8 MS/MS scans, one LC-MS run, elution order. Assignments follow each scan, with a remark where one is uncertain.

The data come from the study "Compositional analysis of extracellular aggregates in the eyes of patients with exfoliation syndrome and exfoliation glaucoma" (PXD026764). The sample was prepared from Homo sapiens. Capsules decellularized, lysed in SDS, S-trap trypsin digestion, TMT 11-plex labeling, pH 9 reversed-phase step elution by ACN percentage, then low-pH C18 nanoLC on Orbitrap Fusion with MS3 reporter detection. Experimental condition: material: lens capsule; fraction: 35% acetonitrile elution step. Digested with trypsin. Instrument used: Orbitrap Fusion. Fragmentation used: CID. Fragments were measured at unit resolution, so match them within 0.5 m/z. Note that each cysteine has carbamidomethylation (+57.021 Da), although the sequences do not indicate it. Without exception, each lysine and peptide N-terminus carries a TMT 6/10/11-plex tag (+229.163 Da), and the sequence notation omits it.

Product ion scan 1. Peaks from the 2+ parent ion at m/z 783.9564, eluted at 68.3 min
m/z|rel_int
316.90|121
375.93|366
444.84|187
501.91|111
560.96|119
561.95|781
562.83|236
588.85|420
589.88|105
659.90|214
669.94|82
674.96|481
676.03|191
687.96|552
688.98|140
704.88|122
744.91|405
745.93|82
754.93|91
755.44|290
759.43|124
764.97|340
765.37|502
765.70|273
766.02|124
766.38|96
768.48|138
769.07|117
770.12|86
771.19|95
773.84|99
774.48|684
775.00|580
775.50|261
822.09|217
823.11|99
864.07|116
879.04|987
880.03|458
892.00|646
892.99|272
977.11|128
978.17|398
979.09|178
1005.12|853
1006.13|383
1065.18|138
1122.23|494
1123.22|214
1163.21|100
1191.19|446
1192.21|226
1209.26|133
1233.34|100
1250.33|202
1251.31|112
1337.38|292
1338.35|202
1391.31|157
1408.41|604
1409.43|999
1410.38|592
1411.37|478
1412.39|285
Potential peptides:
1) SQGSVGFLWK (99%)
Termini: one end was not made by the enzyme
Fragment matches:
| m/z | ion |
|---|---|
| 375.93 | y1 |
| 561.95 | y2 |
| 674.96 | y3 |
| 822.09 | y4 |
| 879.04 | y5 |
| 978.17 | y6 |
| 1065.18 | y7 |
| 1122.23 | y8 |
| 1250.33 | y9 |
| 316.90 | b1 |
| 444.84 | b2 |
| 501.91 | b3 |
| 588.85 | b4 |
| 687.96 | b5 |
| 744.91 | b6 |
| 892.00 | b7 |
| 1005.12 | b8 |
| 1191.19 | b9 |
| 669.94 | b5-18 |
| 560.96 | a4 |
| 864.07 | a7 |
| 977.11 | a8 |
| 1163.21 | a9 |
| 774.48 | parent-18^2+ |
| 562.83 | y2 M+1 |
| 589.88 | b4 M+1 |
| 676.03 | y3 M+1 |
| 688.98 | b5 M+1 |
| 745.93 | b6 M+1 |
| 823.11 | y4 M+1 |
| 880.03 | y5 M+1 |
| 892.99 | b7 M+1 |
| 979.09 | y6 M+1 |
| 1006.13 | b8 M+1 |
| 1123.22 | y8 M+1 |
| 1192.21 | b9 M+1 |
| 1251.31 | y9 M+1 |

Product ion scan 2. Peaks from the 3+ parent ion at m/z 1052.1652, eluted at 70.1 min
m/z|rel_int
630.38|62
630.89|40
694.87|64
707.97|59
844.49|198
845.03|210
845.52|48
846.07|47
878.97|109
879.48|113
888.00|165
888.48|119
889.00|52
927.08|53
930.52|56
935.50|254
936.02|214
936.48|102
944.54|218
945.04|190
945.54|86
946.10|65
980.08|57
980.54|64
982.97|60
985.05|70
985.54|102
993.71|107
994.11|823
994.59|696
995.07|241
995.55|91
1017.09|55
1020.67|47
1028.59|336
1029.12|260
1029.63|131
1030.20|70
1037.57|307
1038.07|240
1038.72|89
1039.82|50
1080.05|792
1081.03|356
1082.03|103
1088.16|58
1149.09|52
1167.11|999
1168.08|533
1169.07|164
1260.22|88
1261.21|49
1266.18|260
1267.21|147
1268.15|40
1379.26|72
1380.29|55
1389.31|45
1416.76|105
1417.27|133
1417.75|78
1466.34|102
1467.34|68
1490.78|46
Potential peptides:
1) SFLMHTAAGDEGGGQSLVSPGSCLEDFR (99%)
Termini: one end was not made by the enzyme
Fragment matches:
| m/z | ion |
|---|---|
| 982.97 | y8 |
| 1080.05 | y9 |
| 1167.11 | y10 |
| 1266.18 | y11 |
| 1379.26 | y12 |
| 1466.34 | y13 |
| 707.97 | b4 |
| 845.03 | b5 |
| 1017.09 | b7 |
| 1088.16 | b8 |
| 1260.22 | b10 |
| 1389.31 | b11 |
| 844.49 | b15^2+ |
| 888.00 | b16^2+ |
| 944.54 | b17^2+ |
| 994.11 | b18^2+ |
| 1037.57 | b19^2+ |
| 1417.27 | b26^2+ |
| 1028.59 | b19-18^2+ |
| 1081.03 | y9 M+1 |
| 1168.08 | y10 M+1 |
| 1261.21 | b10 M+1 |
| 1267.21 | y11 M+1 |
| 1380.29 | y12 M+1 |
| 1467.34 | y13 M+1 |

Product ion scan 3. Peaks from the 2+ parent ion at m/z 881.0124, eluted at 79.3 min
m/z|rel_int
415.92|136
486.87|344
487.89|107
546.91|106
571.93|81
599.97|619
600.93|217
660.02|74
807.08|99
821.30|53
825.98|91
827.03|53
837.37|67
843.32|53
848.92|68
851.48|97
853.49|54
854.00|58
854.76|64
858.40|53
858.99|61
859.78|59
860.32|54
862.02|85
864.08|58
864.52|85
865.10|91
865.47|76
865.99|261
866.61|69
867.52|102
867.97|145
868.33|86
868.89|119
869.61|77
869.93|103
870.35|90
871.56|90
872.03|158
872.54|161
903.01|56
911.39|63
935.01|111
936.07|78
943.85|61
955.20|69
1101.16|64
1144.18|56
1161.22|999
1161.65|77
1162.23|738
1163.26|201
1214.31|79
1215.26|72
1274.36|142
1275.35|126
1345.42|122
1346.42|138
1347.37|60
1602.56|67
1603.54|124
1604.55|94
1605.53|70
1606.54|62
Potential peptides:
1) WALPEQFLGNK (95%)
Termini: one end was not made by the enzyme
Fragment matches:
| m/z | ion |
|---|---|
| 546.91 | y3 |
| 660.02 | y4 |
| 807.08 | y5 |
| 1161.22 | y8 |
| 1274.36 | y9 |
| 1345.42 | y10 |
| 415.92 | b1 |
| 486.87 | b2 |
| 599.97 | b3 |
| 825.98 | b5 |
| 1101.16 | b7 |
| 1214.31 | b8 |
| 1144.18 | y8-17 |
| 571.93 | a3 or y8-18^2+ |
| 487.89 | b2 M+1 |
| 600.93 | b3 M+1 |
| 827.03 | b5 M+1 |
| 1215.26 | b8 M+1 |
| 1275.35 | y9 M+1 |

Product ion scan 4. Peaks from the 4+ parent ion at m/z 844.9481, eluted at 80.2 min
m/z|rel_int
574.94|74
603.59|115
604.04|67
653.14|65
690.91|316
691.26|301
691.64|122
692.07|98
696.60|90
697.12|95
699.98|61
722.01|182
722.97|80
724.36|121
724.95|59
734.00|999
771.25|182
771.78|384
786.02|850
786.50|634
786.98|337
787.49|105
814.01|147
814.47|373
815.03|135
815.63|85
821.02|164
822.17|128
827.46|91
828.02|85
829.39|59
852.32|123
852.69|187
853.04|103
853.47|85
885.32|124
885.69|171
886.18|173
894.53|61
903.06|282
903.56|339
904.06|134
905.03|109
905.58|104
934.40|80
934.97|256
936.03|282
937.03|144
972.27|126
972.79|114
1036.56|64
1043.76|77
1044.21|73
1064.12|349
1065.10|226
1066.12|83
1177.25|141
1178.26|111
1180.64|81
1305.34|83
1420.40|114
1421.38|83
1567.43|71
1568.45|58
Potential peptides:
1) ARLVCSVPGVEGDTHFDQLQDVFLLSSR at M+2 (90%)
Fragment matches:
| m/z | ion |
|---|---|
| 574.94 | y5 |
| 722.01 | y6 |
| 821.02 | y7 |
| 936.03 | y8 |
| 1064.12 | y9 |
| 1177.25 | y10 |
| 1305.34 | y11 |
| 653.14 | y11^2+ |
| 1420.40 | y12 |
| 1567.43 | y13 |
| 852.69 | y14^2+ |
| 903.56 | y15^2+ |
| 1180.64 | y21^2+ |
| 722.97 | y6 M+1 |
| 937.03 | y8 M+1 |
| 1065.10 | y9 M+1 |
| 1178.26 | y10 M+1 |
| 1421.38 | y12 M+1 |
| 1568.45 | y13 M+1 |

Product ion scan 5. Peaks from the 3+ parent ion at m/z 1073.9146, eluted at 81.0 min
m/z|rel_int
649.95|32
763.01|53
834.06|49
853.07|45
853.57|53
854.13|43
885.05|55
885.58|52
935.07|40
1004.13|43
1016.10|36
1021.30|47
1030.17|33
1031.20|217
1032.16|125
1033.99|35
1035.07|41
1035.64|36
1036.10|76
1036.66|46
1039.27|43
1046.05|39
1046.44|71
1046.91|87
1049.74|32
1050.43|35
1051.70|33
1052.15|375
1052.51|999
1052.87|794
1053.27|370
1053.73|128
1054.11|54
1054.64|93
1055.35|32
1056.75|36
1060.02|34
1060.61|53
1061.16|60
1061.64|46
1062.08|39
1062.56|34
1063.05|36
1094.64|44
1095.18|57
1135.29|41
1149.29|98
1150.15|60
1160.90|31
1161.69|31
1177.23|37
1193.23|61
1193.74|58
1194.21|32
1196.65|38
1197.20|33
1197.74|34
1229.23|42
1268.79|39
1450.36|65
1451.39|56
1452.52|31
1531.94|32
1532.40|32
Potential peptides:
1) SFWLATVDVSDM[Oxidation]FSKPQSETLK (45%)
Fragment matches:
| m/z | ion |
|---|---|
| 1031.20 | y7 |
| 649.95 | b3 |
| 763.01 | b4 |
| 834.06 | b5 |
| 935.07 | b6 |
| 1149.29 | b8 |
| 1450.36 | b11 |
| 1032.16 | y7 M+1 |
| 1150.15 | b8 M+1 |
| 1451.39 | b11 M+1 |

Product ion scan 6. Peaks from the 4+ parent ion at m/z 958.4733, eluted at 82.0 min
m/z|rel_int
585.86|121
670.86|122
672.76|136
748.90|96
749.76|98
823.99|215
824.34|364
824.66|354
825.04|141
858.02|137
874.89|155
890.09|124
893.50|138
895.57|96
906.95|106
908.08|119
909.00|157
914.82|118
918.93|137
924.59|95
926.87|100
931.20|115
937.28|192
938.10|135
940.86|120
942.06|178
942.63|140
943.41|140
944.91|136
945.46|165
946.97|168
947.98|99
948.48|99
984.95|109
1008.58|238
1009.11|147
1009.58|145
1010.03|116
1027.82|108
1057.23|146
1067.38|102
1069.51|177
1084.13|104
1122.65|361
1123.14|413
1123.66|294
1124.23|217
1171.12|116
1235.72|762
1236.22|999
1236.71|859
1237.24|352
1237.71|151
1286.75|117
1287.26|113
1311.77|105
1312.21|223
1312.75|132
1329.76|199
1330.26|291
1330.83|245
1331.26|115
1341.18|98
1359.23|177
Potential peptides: unassigned

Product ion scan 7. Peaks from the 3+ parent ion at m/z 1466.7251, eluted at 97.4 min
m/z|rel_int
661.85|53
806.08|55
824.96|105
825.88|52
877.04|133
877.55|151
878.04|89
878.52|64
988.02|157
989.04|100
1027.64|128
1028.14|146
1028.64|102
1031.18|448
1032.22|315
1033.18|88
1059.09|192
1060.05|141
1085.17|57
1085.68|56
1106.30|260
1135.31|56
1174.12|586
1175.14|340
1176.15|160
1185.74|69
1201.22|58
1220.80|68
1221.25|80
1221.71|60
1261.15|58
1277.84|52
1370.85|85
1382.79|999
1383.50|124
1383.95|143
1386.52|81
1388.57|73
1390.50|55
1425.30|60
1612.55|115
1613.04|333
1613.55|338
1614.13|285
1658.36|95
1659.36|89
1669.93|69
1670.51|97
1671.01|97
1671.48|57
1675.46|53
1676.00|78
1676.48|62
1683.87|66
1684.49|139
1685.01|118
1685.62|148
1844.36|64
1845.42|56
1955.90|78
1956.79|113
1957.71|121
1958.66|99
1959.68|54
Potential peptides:
1) GTCNYYAN[Deamidated]SYSFWLATVDVSDMFSKPQSETLK (70%)
2) GTCN[Deamidated]YYANSYSFWLATVDVSDMFSKPQSETLK (20%)
Fragment matches, taking the likeliest candidate:
| m/z | ion |
|---|---|
| 806.08 | y5 |
| 1031.18 | y7 |
| 1388.57 | y8 |
| 877.55 | y11^2+ |
| 1955.90 | y13 |
| 1028.14 | y14^2+ |
| 1085.17 | y15^2+ |
| 1135.31 | y16^2+ |
| 1220.80 | y18^2+ |
| 1370.85 | y20^2+ |
| 1613.04 | y24^2+ |
| 1670.51 | y25^2+ |
| 661.85 | b4 |
| 824.96 | b5 |
| 988.02 | b6 |
| 1059.09 | b7 |
| 1174.12 | b8 |
| 1261.15 | b9 |
| 1658.36 | b12 |
| 1844.36 | b13 |
| 1684.49 | b25^2+ |
| 825.88 | b5 M+1 |
| 989.04 | b6 M+1 |
| 1032.22 | y7 M+1 |
| 1060.05 | b7 M+1 |
| 1175.14 | b8 M+1 |
| 1659.36 | b12 M+1 |
| 1845.42 | b13 M+1 |
| 1956.79 | y13 M+1 |

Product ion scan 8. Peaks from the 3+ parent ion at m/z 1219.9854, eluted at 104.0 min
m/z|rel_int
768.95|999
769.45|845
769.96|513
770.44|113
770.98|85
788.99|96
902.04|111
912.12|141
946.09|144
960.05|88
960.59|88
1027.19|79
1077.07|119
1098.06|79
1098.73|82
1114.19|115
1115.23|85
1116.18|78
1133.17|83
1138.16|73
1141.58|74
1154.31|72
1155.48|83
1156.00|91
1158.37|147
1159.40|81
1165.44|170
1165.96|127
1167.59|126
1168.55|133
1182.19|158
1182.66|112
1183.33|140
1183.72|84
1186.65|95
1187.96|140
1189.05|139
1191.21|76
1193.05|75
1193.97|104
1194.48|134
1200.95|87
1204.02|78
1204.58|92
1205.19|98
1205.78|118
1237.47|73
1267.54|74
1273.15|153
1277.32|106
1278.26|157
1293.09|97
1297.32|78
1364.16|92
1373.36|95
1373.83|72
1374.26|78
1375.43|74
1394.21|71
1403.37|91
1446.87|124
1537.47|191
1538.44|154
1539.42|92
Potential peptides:
1) DIMAEIYKN[Deamidated]GPVEGAFSVYSDFLLYK (70%)
Fragment matches:
| m/z | ion |
|---|---|
| 912.12 | y5 |
| 1027.19 | y6 |
| 1114.19 | y7 |
| 1277.32 | y8 |
| 788.99 | b5 |
| 902.04 | b6 |
| 1537.47 | b9 |
| 768.95 | b9^2+ |
| 960.05 | b13^2+ |
| 1098.06 | b16^2+ |
| 1141.58 | b17^2+ |
| 1373.36 | b21^2+ |
| 1446.87 | b22^2+ |
| 1115.23 | y7 M+1 |
| 1538.44 | b9 M+1 |